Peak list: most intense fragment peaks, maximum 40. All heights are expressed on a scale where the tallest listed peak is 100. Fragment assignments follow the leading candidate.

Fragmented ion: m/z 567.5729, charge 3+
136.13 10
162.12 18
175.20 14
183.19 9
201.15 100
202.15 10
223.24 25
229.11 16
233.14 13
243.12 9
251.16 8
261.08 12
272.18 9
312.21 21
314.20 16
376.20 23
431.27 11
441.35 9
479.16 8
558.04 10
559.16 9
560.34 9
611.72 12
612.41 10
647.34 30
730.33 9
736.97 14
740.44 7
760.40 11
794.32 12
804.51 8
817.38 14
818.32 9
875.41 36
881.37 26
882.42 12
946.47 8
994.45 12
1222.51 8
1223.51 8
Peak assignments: {"175.20": "y1", "312.21": "y2", "794.32": "y6", "881.37": "y7", "441.35": "y7++", "994.45": "y8", "1222.51": "y9", "611.72": "y9++", "736.97": "y11++", "229.11": "b2", "479.16": "b4", "946.47": "b8-H2O", "201.15": "a2", "136.13": "immonium Y", "882.42": "y7 iso1"}
Matches: {"DLSYC(nem)LSGM(ox)YDHR": 0.99}
Modifications: N-ethylmaleimide on C5 and oxidation on M9
Theoretical neutral mass: 1699.6970 Da
Bonds covered: 7 of 12

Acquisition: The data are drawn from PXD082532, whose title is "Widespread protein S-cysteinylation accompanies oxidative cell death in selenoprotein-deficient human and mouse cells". Species listed for the study: Homo sapiens and Mus musculus. The study asks whether disrupting selenocysteine metabolism upstream of GPX4 drives oxidative cell death, measuring protein S-cysteinylation. PSTK-knockout human HT-1080 cells and Txnrd1-knockout mouse Pfa1 cells were treated with or without buthionine sulfoximine to deplete glutathione, in the presence of liproxstatin-1, and cysteinylated, NEM-capped and unmodified cysteines were quantified in the same run. Sample details: extract: in-gel tryptic digest. Digestion: trypsin. Fragmentation: HCD; instrument: Orbitrap Fusion Lumos. Fragment masses are of low resolution, good to about 0.5 m/z.